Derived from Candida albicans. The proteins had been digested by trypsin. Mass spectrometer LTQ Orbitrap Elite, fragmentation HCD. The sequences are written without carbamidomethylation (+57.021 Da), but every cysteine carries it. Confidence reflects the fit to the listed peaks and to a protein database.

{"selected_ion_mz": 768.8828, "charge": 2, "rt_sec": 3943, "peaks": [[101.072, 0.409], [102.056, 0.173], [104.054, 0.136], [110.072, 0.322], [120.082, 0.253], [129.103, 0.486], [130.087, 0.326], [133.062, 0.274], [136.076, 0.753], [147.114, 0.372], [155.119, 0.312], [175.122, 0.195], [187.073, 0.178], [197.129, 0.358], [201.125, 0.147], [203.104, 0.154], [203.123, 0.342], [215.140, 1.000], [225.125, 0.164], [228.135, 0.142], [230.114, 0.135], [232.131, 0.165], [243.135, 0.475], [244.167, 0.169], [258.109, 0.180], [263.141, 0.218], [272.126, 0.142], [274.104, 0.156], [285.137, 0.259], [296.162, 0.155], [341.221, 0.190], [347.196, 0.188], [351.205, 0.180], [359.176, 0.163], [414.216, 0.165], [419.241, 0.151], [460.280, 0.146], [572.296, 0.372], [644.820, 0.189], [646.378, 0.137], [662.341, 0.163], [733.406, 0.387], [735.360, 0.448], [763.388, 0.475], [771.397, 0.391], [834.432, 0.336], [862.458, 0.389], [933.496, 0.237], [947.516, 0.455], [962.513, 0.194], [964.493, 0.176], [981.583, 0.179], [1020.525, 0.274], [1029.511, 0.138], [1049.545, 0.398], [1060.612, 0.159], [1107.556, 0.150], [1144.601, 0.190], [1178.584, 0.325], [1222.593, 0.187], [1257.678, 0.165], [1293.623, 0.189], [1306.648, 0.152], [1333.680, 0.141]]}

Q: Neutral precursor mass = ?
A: 1535.751 Da [(m/z − 1.00728) × 2].

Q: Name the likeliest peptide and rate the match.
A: VMQESTQSGGIRPF (firm)

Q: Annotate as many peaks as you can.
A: 101.072: Q immonium | 102.056: E immonium | 104.054: M immonium | 120.082: F immonium | 203.123: a2 | 263.141: y2 | 359.176: b3 | 419.241: y3 | 644.820: y12-H2O^2+ | 646.378: y6 | 733.406: y7 | 962.513: y9 | 1049.545: y10 | 1178.584: y11 | 1306.648: y12

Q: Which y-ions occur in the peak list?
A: y2, y3, y6, y7, y9, y10, y11 and y12.

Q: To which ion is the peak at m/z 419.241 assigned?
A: Peak m/z 419.241 -> y3: the last 3 residues (RPF), charge 1+.

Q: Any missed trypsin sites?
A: There are none.